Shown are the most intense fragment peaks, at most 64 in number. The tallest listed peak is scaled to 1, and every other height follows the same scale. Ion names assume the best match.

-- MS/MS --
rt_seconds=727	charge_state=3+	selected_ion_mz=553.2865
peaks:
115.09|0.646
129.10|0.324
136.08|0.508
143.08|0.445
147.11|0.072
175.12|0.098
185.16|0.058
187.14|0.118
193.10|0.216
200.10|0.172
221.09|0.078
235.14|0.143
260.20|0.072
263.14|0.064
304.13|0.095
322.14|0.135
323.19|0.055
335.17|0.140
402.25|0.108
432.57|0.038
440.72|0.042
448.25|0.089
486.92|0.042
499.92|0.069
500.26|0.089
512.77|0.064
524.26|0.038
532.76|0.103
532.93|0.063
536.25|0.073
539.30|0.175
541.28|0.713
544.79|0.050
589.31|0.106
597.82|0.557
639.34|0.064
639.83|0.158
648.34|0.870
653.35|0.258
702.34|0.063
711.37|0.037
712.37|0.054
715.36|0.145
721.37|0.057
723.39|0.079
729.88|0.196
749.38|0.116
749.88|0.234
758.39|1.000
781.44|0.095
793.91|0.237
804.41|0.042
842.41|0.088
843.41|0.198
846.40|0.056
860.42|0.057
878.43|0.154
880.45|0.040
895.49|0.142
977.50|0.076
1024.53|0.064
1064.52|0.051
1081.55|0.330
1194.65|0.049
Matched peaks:
a2	115.09
imm. Y	136.08
b2	143.08
y1	175.12
int(GY-CO)	193.10
b3	200.10
int(GY)	221.09
int(GYT-H2O)	304.13
int(GYT)	322.14
y3	402.25
y7(2+)	448.25
y12(3+)	486.92
y8(2+)	512.77
y9-NH3(2+)	532.76
y4	539.30
y9(2+)	541.28
y10-NH3(2+)	589.31
y10(2+)	597.82
y11-H2O(2+)	639.34
y11-NH3(2+)	639.83
y11(2+)	648.34
y5	653.35
y12(2+)	729.88
y13-H2O(2+)	749.38
y13-NH3(2+)	749.88
y13(2+)	758.39
y6	781.44
y14(2+)	793.91
y7	895.49
y8	1024.53
y9-NH3	1064.52
y9	1081.55
Peptide call: AAGYTLGENKNHNLR
Certainty: 0.99
Close rivals: n/a
Elemental formula: C70H112N24O23 | Theoretical neutral mass: 1656.8332 Da | Precursor mass error: +2.7 ppm | Bond coverage: 13 of 14 | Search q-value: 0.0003 | Protein: TonB-dependent receptor (Celly_1047, F0RES1) | Location: 611-625 | Species: Cellulophaga lytica | Peptide ends: one end was not made by the enzyme | Stretches of unproven order: N13-L14

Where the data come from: The study covers Cellulophaga lytica and Pseudosulfitobacter pseudonitzschiae. Conditions of this sample: material: cells from agar colonies; medium: RMAR agar (1.2% agar). The digestion used trypsin. Fragmentation by HCD; spectra measured on Orbitrap Exploris 480.